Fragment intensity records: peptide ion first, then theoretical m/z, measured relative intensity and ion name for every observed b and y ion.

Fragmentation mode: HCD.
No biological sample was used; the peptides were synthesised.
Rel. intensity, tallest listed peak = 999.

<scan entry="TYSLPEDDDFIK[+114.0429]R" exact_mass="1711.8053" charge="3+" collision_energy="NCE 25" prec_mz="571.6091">
<mass>175.12 265.12 339.21 352.15 417.26 530.34 624.80 677.41 681.34 724.85 792.44 806.39 907.46 1022.49 1151.53 1248.59</mass>
<h>20 110 10 50 60 60 999 40 70 110 30 10 20 30 10 40</h>
<annotation>"y1" "b2" "y4²⁺" "b3" "y2" "y3" "y9²⁺" "y4" "y10²⁺" "y11²⁺" "y5" "y12²⁺" "y6" "y7" "y8" "y9"</annotation>
</scan>

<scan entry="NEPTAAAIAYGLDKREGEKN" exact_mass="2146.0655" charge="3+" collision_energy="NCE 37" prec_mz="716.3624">
<mass>133.06 244.09 654.83 690.35 782.41 817.93 853.45 860.46 903.97 952.50 975.49 1145.59 1308.65 1379.69</mass>
<h>999 802 295 459 311 459 655 934 442 410 246 590 475 688</h>
<annotation>"y1" "b2" "y11²⁺" "y12²⁺" "y14²⁺" "y15²⁺" "y16²⁺" "y7" "y17²⁺" "y18²⁺" "y8" "y10" "y11" "y12"</annotation>
</scan>

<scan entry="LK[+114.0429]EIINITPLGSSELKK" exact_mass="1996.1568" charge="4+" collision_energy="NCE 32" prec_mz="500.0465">
<mass>147.11 194.65 275.21 320.19 346.20 353.87 356.23 374.71 388.29 413.25 431.26 469.79 479.78 485.27 517.33 520.31 530.31 586.85 598.36 604.37 643.87 691.40 711.44 748.42 825.48 861.50 938.57 958.56 1059.60</mass>
<h>100 10 70 130 10 30 90 40 60 60 80 20 999 250 20 60 400 20 519 50 50 60 180 509 250 230 40 290 80</h>
<annotation>"y1" "y3²⁺" "y2" "y9³⁺" "y6²⁺" "y10³⁺" "b2" "y7²⁺" "y3" "b6²⁺" "y8²⁺" "b7²⁺" "y9²⁺" "b3" "y4" "b8²⁺" "y10²⁺" "y11²⁺" "b4" "y5" "y12²⁺" "y6" "b5" "y7" "b6" "y8" "b7" "y9" "y10"</annotation>
</scan>

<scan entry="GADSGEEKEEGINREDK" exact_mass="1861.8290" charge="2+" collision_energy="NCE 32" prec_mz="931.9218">
<mass>129.07 244.09 331.12 517.19 547.28 646.23 661.33 673.83 738.35 766.86 801.36 810.38 831.43 858.87 867.89 903.37 960.47 1032.41 1089.52 1217.61 1346.65</mass>
<h>40 90 80 100 110 120 250 160 130 190 170 999 440 819 969 220 440 140 519 400 230</h>
<annotation>"b2" "b3" "b4" "b6" "y4" "b7" "y5" "y11²⁺" "y12²⁺" "y13²⁺" "b15²⁺" "y14²⁺" "y7" "b16²⁺" "y15²⁺" "b9" "y8" "b10" "y9" "y10" "y11"</annotation>
</scan>

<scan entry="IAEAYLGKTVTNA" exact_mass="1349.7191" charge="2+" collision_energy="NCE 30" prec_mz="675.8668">
<mass>185.13 204.10 305.15 314.17 385.21 548.27 631.34 633.36 661.36 690.38 803.46 846.47 947.52 966.53 1046.59 1166.61</mass>
<h>999 320 240 100 400 340 80 140 110 899 450 60 140 400 90 290</h>
<annotation>"b2" "y2" "y3" "b3" "b4" "b5" "b12²⁺" "y6" "b6" "y7" "y8" "b8" "b9" "y9" "b10" "y11"</annotation>
</scan>

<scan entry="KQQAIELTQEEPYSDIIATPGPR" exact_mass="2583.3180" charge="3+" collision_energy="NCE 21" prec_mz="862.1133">
<mass>426.25 456.26 456.76 527.29 569.34 585.31 598.33 643.84 649.83 698.38 708.36 711.41 779.89 811.47 823.41 836.91 880.92 887.44 912.51 937.46 939.53 994.00 1026.56 1029.52 1040.57 1080.05 1169.62 1189.62 1286.67 1298.66 1415.72</mass>
<h>939 50 40 759 400 230 779 999 480 240 130 889 100 280 100 60 360 70 210 350 250 150 270 190 140 160 150 100 839 749 90</h>
<annotation>"y4" "b4" "b8²⁺" "y5" "b5" "b10²⁺" "y6" "y12²⁺" "b11²⁺" "b6" "y13²⁺" "y7" "b13²⁺" "b7" "b14²⁺" "y15²⁺" "b15²⁺" "y16²⁺" "b8" "b16²⁺" "y9" "b17²⁺" "y10" "b18²⁺" "b9" "b19²⁺" "b10" "y11" "y12" "b11" "y13"</annotation>
</scan>

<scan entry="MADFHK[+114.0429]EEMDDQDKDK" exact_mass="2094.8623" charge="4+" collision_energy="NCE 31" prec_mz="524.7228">
<mass>147.11 195.62 203.08 253.13 262.14 317.16 318.11 374.68 390.23 432.19 497.71 498.88 505.26 544.57 551.73 562.23 593.59 602.24 612.25 631.94 633.32 655.61 674.77 732.28 747.82 748.35 816.35 863.37 889.89 947.40 994.41 1102.46 1123.46</mass>
<h>110 10 110 10 90 50 30 140 100 60 100 10 120 80 40 40 260 30 20 460 80 999 10 20 130 220 120 240 50 30 80 20 30</h>
<annotation>"y1" "y3²⁺" "b2" "y4²⁺" "y2" "y5²⁺" "b3" "y6²⁺" "y3" "y7²⁺" "y8²⁺" "y11³⁺" "y4" "y12³⁺" "b8²⁺" "y9²⁺" "y13³⁺" "b5" "b14³⁺" "y14³⁺" "y5" "y15³⁺" "b10²⁺" "b11²⁺" "y11²⁺" "y6" "y12²⁺" "y7" "y13²⁺" "y14²⁺" "y8" "b8" "y9"</annotation>
</scan>